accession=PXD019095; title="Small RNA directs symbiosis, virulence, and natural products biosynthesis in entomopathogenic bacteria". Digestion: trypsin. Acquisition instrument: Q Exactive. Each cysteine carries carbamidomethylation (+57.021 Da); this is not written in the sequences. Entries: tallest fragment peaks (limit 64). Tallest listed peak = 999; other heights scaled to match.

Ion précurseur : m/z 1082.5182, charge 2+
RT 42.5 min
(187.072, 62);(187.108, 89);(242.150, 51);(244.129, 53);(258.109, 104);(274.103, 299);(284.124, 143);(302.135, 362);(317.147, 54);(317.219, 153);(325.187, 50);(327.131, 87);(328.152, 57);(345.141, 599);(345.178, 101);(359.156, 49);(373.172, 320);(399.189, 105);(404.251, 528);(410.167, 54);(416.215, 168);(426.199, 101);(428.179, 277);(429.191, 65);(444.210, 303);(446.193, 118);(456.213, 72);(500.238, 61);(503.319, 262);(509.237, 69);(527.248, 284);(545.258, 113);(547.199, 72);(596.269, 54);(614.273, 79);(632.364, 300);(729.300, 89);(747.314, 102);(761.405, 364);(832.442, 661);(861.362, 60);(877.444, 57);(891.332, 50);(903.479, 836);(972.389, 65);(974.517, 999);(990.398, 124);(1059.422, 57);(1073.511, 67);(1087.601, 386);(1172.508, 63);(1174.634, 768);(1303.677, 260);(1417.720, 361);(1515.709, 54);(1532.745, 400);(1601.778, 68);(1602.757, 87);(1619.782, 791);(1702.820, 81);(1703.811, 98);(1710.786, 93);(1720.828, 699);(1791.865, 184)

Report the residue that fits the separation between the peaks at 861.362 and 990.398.
That is a gap of 129.036, so it matches glutamate (E) (residue mass 129.043).

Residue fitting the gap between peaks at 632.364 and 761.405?
A residue mass of 129.043, that of glutamate (E), matches the observed gap of 129.041.

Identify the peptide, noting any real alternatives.
1) VSDAATSDNESLAAAEEVSGIK (0.99)

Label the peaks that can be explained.
- 974.517: y10
- 903.479: y9
- 1619.782: y16
- 1174.634: y12
- 1720.828: y17
- 832.442: y8
- 345.141: internal-SDAA
- 404.251: y4
- 1532.745: y15
- 1087.601: y11
- 761.405: y7
- 302.135: b3
- 1417.720: y14
- 373.172: b4
- 444.210: b5
- 632.364: y6
- 274.103: internal-SDA
- 527.248: b6-H2O
- 503.319: y5
- 1303.677: y13
- 1791.865: y18
- 416.215: a5
- 317.219: y3
- 284.124: b3-H2O
- 990.398: b10
- 545.258: b6
- 258.109: internal-DAA
- 747.314: b8
- 345.178: a4
- 426.199: b5-H2O
- 1703.811: y17-NH3
- 729.300: b8-H2O
- 187.108: b2
- 1602.757: y16-NH3
- 1702.820: y17-H2O
- 614.273: b7-H2O
- 1601.778: y16-H2O
- 1073.511: prec-H2O++
- 972.389: b10-H2O
- 1172.508: b12-H2O
- 187.072: internal-DA
- 861.362: b9
- 1059.422: b11-H2O
- 1515.709: y15-NH3
- 244.129: internal-AAT
- 359.156: internal-DAAT

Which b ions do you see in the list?
b2, b3, b4, b5, b6, b8, b9 and b10.

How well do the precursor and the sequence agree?
The calculated value is m/z 1082.5162, and the resulting error is +1.8 ppm.

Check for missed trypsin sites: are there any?
None present.